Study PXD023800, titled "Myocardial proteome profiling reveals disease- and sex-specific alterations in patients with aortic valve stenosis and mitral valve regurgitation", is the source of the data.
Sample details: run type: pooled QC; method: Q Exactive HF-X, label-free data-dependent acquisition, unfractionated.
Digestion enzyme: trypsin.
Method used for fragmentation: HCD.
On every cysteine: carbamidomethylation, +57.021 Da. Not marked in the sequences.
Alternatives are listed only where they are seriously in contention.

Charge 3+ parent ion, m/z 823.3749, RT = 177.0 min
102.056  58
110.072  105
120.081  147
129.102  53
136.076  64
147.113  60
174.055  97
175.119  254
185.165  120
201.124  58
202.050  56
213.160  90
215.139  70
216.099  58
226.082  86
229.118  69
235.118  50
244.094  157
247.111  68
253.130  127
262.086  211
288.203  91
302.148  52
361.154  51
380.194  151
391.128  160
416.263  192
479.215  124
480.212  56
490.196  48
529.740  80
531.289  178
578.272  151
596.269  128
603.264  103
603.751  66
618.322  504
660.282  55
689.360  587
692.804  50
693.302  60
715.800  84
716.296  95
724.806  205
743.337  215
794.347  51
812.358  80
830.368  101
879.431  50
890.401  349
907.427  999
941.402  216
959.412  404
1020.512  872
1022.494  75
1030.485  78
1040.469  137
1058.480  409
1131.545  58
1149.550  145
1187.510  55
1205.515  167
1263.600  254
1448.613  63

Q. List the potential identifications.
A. ELHSEFSEVM[Oxidation]NEIW[Dioxidation]ASDQIR
Confidence: 90%

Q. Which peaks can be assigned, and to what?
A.
ion	m/z
a1+	102.056
H immonium	110.072
F immonium	120.081
y1+	175.119
int(EV-CO)	201.124
a2+	215.139
int(NE-CO)	216.099
int(NE-H2O)	226.082
int(EV)	229.118
int(NE)	244.094
int(VM[Oxidation])	247.111
int(M[Oxidation]N)	262.086
y2+	288.203
int(VM[Oxidation]N)	361.154
b3+	380.194
int(M[Oxidation]NE)	391.128
y3+	416.263
b8++	480.212
int(EVM[Oxidation]N)	490.196
b9++	529.740
y4+	531.289
b5+	596.269
b10++	603.264
y5+	618.322
b11++	660.282
y6+	689.360
b12-H2O++	715.800
b12-NH3++	716.296
b12++	724.806
b6+	743.337
b7-H2O+	812.358
b7+	830.368
y7-NH3+	890.401
y7+	907.427
b8-H2O+	941.402
b8+	959.412
y8+	1020.512
a9+	1030.485
b9-H2O+	1040.469
b9+	1058.480
y9-H2O+	1131.545
y9+	1149.550
b10-H2O+	1187.510
b10+	1205.515
y10+	1263.600
b12+	1448.613

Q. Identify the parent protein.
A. Trifunctional enzyme subunit alpha, mitochondrial (HADHA, P40939), residues 67 to 86.